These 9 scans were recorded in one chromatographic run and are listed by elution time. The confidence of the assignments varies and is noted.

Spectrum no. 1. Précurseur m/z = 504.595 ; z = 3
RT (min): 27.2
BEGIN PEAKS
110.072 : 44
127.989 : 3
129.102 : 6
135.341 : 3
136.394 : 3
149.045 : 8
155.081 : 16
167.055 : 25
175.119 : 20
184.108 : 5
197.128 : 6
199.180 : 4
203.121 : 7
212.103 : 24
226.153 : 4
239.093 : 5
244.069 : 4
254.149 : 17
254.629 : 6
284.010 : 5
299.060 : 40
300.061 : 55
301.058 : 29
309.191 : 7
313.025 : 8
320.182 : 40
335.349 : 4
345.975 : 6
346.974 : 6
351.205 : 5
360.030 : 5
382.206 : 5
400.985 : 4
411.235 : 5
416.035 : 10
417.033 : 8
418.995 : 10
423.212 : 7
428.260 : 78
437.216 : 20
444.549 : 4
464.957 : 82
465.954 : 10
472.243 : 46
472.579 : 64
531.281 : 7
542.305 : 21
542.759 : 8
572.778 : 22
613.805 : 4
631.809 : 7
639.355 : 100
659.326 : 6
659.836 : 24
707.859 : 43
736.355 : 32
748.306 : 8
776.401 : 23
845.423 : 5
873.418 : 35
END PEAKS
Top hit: PPGVQGAEHPNPGVR
Confidence in the match: near certain, 99%
Fragment annotation: 110.07 H immonium | 155.08 internal PG | 175.12 y1 | 184.11 internal PN-CO | 212.10 internal PN | 254.15 internal PGV | 320.18 y6++ | 351.21 b4 | 382.21 internal PGVQ | 411.24 y4-NH3 | 428.26 y4 | 437.22 b9++ | 472.24 y14+++ | 472.58 y14+++ isotope | 542.31 y5 | 542.76 b11++ | 572.78 y11-NH3++ | 639.36 y6 | 659.33 y13++ | 707.86 y14++ | 736.36 b8 | 776.40 y7 | 845.42 a9 | 873.42 b9

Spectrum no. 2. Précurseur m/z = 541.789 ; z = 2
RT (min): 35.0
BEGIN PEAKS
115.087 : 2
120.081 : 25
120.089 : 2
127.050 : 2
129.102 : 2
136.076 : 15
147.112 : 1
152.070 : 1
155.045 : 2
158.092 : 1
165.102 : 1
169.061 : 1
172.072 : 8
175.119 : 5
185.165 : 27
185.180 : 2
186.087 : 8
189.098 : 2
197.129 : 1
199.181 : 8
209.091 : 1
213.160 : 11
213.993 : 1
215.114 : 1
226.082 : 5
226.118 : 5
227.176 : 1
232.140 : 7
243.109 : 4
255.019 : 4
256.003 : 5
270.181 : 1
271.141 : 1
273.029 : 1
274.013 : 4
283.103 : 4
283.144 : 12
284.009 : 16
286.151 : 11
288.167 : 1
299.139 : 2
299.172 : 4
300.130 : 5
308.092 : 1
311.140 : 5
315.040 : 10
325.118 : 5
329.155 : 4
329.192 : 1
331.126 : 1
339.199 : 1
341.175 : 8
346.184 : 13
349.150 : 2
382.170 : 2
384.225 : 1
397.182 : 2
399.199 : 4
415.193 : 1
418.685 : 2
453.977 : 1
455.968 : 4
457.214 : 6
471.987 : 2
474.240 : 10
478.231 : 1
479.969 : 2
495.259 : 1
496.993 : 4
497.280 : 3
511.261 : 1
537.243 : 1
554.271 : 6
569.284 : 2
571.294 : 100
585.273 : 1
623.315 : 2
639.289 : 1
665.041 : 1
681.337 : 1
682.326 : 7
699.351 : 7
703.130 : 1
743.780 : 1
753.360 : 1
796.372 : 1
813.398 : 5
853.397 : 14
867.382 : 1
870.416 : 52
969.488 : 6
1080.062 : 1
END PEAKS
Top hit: LVGNQPQNGR
Confidence in the match: near certain, 99%
Fragment annotation: 158.09 y1-NH3 | 172.07 internal GN | 175.12 y1 | 185.17 a2 | 213.16 b2 | 215.11 y2-NH3 | 226.12 internal QP | 232.14 y2 | 243.11 internal NQ | 270.18 b3 | 271.14 internal VGN | 286.15 y5++ | 300.13 internal GNQ | 329.16 y3-NH3 | 346.18 y3 | 384.23 b4 | 397.18 internal GNQP | 399.20 internal VGNQ | 457.21 y4-NH3 | 474.24 y4 | 495.26 b5-NH3 | 554.27 y5-NH3 | 571.29 y5 | 682.33 y6-NH3 | 699.35 y6 | 796.37 y7-NH3 | 813.40 y7 | 853.40 y8-NH3 | 870.42 y8 | 969.49 y9

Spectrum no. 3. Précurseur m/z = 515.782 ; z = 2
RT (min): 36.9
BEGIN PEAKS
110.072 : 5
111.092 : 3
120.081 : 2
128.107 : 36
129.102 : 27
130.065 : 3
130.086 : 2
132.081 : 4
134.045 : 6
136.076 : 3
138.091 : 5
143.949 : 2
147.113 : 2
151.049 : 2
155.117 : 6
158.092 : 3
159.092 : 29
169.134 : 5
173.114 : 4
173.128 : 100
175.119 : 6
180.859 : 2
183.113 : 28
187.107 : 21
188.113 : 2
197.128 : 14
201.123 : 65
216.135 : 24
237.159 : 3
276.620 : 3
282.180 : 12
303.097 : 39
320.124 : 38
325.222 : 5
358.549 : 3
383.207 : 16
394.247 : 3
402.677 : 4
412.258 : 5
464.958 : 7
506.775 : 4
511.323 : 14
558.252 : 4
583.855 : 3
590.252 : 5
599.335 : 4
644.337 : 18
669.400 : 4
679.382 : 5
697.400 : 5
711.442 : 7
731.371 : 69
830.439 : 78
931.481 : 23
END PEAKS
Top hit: VTVSKPVWD
Confidence in the match: near certain, 99%
Fragment annotation: 134.05 y1 | 159.09 W immonium | 169.13 internal PV-CO | 173.13 a2 | 183.11 b2-H2O | 187.11 internal VS | 188.11 internal VS isotope | 197.13 internal PV | 201.12 b2 | 216.14 internal SK | 282.18 b3-H2O | 320.12 y2 | 325.22 internal KPV | 383.21 internal PVW | 412.26 internal VSKP | 506.78 precursor-H2O++ | 644.34 y5 | 711.44 b7 | 731.37 y6 | 830.44 y7 | 931.48 y8

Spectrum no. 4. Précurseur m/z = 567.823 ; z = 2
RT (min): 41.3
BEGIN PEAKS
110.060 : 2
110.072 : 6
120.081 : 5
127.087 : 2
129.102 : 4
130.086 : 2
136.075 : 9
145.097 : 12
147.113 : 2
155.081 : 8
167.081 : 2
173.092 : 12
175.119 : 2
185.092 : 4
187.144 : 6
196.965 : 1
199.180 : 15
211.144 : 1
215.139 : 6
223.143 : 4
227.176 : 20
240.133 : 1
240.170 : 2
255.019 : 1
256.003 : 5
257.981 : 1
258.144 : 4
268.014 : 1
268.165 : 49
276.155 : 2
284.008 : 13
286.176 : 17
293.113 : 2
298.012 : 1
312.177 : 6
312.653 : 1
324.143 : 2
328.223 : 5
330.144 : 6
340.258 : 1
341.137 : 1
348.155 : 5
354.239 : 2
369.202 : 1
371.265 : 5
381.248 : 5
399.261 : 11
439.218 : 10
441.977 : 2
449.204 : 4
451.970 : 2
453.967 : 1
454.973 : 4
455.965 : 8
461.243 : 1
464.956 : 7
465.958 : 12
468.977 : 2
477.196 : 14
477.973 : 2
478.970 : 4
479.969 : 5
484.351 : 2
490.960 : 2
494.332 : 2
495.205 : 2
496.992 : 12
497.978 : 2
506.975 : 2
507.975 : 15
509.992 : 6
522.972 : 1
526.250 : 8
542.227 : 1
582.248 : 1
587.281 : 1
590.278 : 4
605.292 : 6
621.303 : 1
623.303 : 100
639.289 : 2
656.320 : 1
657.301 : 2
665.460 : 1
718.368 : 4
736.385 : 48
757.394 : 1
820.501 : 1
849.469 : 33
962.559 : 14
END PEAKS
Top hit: ATLLLPSYEK
Confidence in the match: near certain, 99%
Fragment annotation: 129.10 y1-H2O | 130.09 y1-NH3 | 136.08 Y immonium | 145.10 a2 | 147.11 y1 | 155.08 b2-H2O | 167.08 internal PS-H2O | 173.09 b2 | 185.09 internal PS | 187.14 internal TL-CO | 199.18 internal LL-CO | 211.14 internal LP | 215.14 internal TL | 227.18 internal LL | 258.14 y2-H2O | 268.17 b3-H2O | 276.16 y2 | 286.18 b3 | 293.11 internal YE | 328.22 internal TLL | 330.14 internal PSY-H2O | 340.26 internal LLL | 348.16 internal PSY | 371.27 a4 | 381.25 b4-H2O | 399.26 b4 | 439.22 y3 | 477.20 internal PSYE | 494.33 b5-H2O | 526.25 y4 | 605.29 y5-H2O | 623.30 y5 | 718.37 y6-H2O | 736.39 y6 | 849.47 y7 | 962.56 y8

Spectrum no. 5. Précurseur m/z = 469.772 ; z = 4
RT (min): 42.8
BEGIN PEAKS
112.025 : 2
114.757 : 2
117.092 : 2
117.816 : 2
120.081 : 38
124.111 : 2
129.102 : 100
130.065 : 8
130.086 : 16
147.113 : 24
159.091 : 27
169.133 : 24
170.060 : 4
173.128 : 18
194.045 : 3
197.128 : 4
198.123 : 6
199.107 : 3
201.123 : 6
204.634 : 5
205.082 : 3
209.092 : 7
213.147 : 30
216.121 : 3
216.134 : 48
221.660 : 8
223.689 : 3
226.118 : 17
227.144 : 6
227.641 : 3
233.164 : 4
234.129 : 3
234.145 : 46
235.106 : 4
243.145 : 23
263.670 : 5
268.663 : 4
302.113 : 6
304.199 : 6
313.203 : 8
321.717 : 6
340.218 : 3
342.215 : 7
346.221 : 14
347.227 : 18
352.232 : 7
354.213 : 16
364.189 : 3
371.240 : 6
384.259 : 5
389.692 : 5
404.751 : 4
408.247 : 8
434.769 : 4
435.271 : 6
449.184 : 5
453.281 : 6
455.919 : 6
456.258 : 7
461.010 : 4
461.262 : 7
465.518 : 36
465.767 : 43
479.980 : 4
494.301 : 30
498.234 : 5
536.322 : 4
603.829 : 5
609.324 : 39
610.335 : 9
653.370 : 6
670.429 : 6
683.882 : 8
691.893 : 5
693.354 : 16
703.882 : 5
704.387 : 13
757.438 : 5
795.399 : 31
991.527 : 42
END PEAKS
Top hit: KNKVTVSKPVWDFLSK
Confidence in the match: near certain, 99%
Fragment annotation: 120.08 F immonium | 129.10 y1-H2O | 130.09 y1-NH3 | 147.11 y1 | 159.09 W immonium | 169.13 internal PV-CO | 173.13 internal VT-CO | 197.13 internal PV | 201.12 internal VT | 216.13 y2-H2O | 226.12 b2-NH3 | 227.14 b4-NH3++ | 234.15 y2 | 243.15 b2 | 302.11 internal WD | 342.22 internal NKV | 347.23 y3 | 354.21 b3-NH3 | 371.24 b3 | 389.69 y6-NH3++ | 434.77 b8-NH3++ | 449.18 internal WDF | 453.28 b4-NH3 | 465.52 precursor-NH3++++ | 465.77 precursor-NH3++++ isotope | 494.30 y4 | 498.23 internal PVWD | 603.83 y10++ | 609.32 y5 | 653.37 y11++ | 670.43 b6 | 691.89 b12++ | 703.88 y12++ | 795.40 y6 | 991.53 y8

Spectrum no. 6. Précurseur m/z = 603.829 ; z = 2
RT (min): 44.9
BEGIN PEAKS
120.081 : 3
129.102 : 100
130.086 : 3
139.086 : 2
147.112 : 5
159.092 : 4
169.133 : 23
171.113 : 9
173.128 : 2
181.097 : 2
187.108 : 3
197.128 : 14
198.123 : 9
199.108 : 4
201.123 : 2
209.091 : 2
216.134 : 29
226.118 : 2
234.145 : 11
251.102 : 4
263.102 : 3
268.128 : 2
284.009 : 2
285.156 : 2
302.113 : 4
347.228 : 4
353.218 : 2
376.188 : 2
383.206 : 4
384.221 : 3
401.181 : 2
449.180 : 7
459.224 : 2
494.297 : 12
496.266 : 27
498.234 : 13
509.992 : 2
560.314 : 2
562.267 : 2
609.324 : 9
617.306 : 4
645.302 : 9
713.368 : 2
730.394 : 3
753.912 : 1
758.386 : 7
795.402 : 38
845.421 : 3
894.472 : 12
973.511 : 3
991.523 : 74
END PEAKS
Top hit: SKPVWDFLSK
Confidence in the match: near certain, 99%
Fragment annotation: 120.08 F immonium | 129.10 y1-H2O | 130.09 y1-NH3 | 147.11 y1 | 159.09 W immonium | 169.13 internal PV-CO | 173.13 internal LS-CO | 197.13 internal PV | 198.12 b2-H2O | 199.11 b2-NH3 | 201.12 internal LS | 216.13 b2 | 234.15 y2 | 263.10 internal DF | 302.11 internal WD | 347.23 y3 | 376.19 internal DFL | 383.21 internal PVW | 401.18 internal VWD | 449.18 internal WDF | 494.30 y4 | 496.27 y8++ | 498.23 internal PVWD | 560.31 y9++ | 562.27 internal WDFL | 609.32 y5 | 645.30 internal PVWDF | 758.39 internal PVWDFL | 795.40 y6 | 894.47 y7 | 973.51 b8 | 991.52 y8

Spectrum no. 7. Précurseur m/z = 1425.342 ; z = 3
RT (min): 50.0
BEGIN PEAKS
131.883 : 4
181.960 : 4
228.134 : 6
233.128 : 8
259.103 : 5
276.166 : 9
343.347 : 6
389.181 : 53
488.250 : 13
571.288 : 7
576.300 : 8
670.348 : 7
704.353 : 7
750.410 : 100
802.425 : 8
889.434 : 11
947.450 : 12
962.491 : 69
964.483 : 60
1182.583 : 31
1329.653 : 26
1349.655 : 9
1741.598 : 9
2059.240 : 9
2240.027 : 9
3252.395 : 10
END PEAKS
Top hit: [+42.0106]-MTTGRPNVITWNDIHHKTSC[+57.0215]TGGPQLFGYPDPTYLTR
Confidence in the match: toss-up, 60%
Fragment annotation: 276.17 y2 | 576.30 internal PTYLT | 750.41 y6 | 962.49 y8 | 1182.58 y10 | 1329.65 y11

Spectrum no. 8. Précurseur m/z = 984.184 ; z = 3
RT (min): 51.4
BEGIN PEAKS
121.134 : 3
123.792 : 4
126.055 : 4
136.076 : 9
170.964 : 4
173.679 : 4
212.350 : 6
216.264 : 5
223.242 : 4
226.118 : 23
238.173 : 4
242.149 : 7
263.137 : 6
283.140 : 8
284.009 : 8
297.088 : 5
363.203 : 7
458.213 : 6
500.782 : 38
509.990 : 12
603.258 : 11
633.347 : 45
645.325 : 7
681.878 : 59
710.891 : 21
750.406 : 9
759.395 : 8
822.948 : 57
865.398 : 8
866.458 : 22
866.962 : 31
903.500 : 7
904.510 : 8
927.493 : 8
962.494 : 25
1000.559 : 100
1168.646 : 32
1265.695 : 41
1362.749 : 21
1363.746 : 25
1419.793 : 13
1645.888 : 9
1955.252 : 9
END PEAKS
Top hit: GETSDIYVLQLSPQGPPPAPPNGLYLAR
Confidence in the match: very likely, 90%
Fragment annotation: 136.08 Y immonium | 226.12 internal PQ | 242.15 internal LQ | 263.14 internal YV | 283.14 internal PQG | 363.20 internal PPPA | 500.78 y9++ | 603.26 b6 | 633.35 y12++ | 681.88 y13++ | 822.95 y16++ | 865.40 b8 | 866.46 y17++ | 866.96 y17++ isotope | 903.50 y8 | 904.51 y8 isotope | 1000.56 y9 | 1168.65 y11 | 1265.70 y12 | 1362.75 y13 | 1363.75 y13 isotope | 1419.79 y14

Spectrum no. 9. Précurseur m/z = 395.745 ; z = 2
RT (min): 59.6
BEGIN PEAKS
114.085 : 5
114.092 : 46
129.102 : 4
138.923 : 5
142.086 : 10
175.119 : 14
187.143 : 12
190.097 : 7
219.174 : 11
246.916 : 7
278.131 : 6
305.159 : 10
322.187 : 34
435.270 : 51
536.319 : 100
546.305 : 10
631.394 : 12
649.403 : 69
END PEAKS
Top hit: [+42.0106]-VLTLFR
Confidence in the match: near certain, 99%
Fragment annotation: 114.09 a1 | 142.09 b1 | 175.12 y1 | 305.16 y2-NH3 | 322.19 y2 | 435.27 y3 | 536.32 y4 | 631.39 y5-H2O | 649.40 y5

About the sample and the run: Species sampled: Homo sapiens. Fragmentation | HCD.